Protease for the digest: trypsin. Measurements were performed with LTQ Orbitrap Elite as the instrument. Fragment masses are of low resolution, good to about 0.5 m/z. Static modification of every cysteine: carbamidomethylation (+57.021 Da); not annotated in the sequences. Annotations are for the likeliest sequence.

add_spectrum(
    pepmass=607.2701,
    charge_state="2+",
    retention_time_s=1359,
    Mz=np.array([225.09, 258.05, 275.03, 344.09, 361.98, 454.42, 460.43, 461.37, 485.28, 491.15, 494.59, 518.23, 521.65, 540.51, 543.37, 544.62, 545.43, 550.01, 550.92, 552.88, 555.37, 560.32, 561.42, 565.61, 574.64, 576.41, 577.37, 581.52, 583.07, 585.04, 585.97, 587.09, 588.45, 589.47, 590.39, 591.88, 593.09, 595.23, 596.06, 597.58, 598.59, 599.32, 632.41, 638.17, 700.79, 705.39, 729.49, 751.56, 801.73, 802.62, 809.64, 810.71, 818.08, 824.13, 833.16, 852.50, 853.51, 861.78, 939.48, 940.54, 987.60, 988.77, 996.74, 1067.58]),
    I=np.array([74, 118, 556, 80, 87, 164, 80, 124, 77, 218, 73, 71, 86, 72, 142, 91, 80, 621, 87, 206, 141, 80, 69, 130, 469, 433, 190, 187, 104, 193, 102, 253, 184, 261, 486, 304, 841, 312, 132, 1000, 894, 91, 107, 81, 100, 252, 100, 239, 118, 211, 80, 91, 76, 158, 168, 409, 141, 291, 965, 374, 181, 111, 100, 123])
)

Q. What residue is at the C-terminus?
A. It is lysine (K).

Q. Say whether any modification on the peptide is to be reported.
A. The answer is no.

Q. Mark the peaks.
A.
| m/z | ion |
|---|---|
| 576.41 | y(5) |
| 705.39 | y(6) +E |
| 852.50 | y(7) +F |
| 939.48 | y(8) +S |
| 275.03 | b(2) +NC |
| 638.17 | b(5) +SFE |
| 1067.58 | b(9) |
| 258.05 | b(2)-NH3 |
| 344.09 | b(3)-H2O |
| 491.15 | b(4)-H2O |
| 577.37 | y(5) isotope |
| 853.51 | y(7) isotope |
| 940.54 | y(8) isotope |

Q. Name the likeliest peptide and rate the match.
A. NCSFEGCVLK [firm, 99%]

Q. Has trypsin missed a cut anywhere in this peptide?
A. Missed sites: 0.

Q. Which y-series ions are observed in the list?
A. y5, y6, y7 and y8.

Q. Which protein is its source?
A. Uncharacterized protein (Tb07.27M11.500, Q57WS3), residues 226 to 235; the same sequence is also encoded elsewhere (other genes: 1).